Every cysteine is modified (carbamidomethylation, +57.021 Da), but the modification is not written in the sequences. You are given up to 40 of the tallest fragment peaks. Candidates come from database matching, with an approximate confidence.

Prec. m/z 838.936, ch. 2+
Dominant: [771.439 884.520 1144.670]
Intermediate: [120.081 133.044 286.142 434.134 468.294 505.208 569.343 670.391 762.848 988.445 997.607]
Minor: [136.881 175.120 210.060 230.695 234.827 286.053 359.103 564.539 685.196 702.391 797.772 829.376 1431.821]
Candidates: {"CSEGVFLLTTTPRPV": "99%"}
Modified residues: only the fixed ones
Formula: C74H121N19O23S
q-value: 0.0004
Source protein: Splicing factor, proline- and glutamine-rich (SFPQ, P23246)
Taxon: Homo sapiens
Cleavage: one end was not made by the enzyme
Residues the ladder does not order: C1-G4, P12-V15
Assigned peaks: 468.294 [y4] | 569.343 [y5] | 670.391 [y6] | 771.439 [y7] | 884.520 [y8] | 997.607 [y9] | 1144.670 [y10] | 434.134 [b4] | 359.103 [b3-H2O] | 133.044 [a1] | 286.142 [int(EGV)] | 120.081 [F immonium]

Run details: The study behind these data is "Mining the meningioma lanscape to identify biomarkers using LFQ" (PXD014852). Taxon: Homo sapiens. Digestion enzyme: trypsin. The instrument in this experiment was Q Exactive; ions were fragmented by HCD.